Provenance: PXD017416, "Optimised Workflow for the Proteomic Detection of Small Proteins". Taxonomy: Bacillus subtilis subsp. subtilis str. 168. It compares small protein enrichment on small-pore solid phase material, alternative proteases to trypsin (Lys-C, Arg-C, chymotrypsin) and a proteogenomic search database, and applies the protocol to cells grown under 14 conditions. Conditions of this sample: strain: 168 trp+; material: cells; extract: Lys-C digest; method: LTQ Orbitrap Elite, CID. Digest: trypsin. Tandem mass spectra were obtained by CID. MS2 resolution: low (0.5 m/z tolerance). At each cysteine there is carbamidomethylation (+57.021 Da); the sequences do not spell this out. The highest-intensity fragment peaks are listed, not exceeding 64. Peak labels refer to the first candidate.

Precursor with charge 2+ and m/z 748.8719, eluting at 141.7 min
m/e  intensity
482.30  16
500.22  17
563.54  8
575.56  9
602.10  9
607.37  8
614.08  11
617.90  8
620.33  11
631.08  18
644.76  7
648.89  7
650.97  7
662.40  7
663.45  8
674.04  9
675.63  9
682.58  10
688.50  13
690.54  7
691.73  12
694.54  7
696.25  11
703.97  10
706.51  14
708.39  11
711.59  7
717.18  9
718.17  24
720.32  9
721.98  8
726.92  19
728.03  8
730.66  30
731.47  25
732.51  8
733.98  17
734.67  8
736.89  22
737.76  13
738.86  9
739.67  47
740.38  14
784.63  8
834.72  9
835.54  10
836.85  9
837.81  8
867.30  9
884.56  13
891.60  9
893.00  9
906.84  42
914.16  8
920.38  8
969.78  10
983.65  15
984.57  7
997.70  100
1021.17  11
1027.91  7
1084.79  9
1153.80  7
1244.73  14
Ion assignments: y4 500.22; b7 884.56; b9 +IS 1084.79; b10 +C 1244.73; y6-H2O 708.39; b4-H2O 482.30; y8 or b8 997.70; p-H2O²⁺ 739.67
Ranked matches: {"[Carbamyl]-LITEDRIISCFS": 0.85, "another sequence or form": 0.15}
Monoisotopic mass: 1495.7341 Da
Share of listed intensity explained: 26%
Source protein: Uncharacterized protein YqgN (yqgN, P54491)
Residues: 176-187
Order taken from the database: L1-I7, F11-S12